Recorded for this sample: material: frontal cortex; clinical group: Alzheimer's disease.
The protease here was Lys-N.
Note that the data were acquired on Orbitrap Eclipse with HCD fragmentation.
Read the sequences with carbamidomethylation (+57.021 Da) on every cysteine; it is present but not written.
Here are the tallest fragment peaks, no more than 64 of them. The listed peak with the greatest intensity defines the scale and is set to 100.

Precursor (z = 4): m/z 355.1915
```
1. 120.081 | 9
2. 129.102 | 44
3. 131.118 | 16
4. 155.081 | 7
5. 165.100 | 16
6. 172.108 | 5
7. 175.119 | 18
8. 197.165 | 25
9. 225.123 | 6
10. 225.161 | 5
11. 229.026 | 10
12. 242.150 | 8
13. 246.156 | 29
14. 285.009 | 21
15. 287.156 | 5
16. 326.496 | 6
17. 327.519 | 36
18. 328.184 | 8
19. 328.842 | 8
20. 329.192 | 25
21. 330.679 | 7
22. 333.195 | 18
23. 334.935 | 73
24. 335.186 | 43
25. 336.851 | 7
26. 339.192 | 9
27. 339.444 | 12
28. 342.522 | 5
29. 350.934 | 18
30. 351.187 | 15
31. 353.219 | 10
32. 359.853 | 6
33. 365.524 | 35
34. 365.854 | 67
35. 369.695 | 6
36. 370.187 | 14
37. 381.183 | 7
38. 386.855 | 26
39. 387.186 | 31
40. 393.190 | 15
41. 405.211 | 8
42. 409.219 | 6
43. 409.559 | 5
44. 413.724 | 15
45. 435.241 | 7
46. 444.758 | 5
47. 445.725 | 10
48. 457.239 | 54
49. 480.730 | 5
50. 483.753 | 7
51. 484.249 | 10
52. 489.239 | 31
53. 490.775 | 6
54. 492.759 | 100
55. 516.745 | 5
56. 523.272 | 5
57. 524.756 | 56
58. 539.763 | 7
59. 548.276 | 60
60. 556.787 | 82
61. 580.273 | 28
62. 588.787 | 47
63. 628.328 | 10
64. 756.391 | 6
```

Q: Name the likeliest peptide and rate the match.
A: KIQASFRGHM(+15.99)AR
Confidence: 99%

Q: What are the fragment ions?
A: 175.119 y1 | 246.156 y2 | 393.190 y3 | 445.725 y7^2+ | 489.239 y8^2+ | 326.496 y8^3+ | 524.756 y9^2+ | 588.787 y10^2+ | 444.758 b8^2+ | 342.522 b9^3+ | 523.272 y5-64 | 413.724 y7-64^2+ | 457.239 y8-64^2+ | 480.730 y8-17^2+ | 492.759 y9-64^2+ | 556.787 y10-64^2+ | 580.273 y10-17^2+ | 225.161 b2-17 | 353.219 b3-17 | 329.192 b6-18^2+ | 339.192 prec-64^4+ | 350.934 prec-17^4+ | 351.187 internal-RGH | 120.081 imm. F | 339.444 prec-64^4+ isotope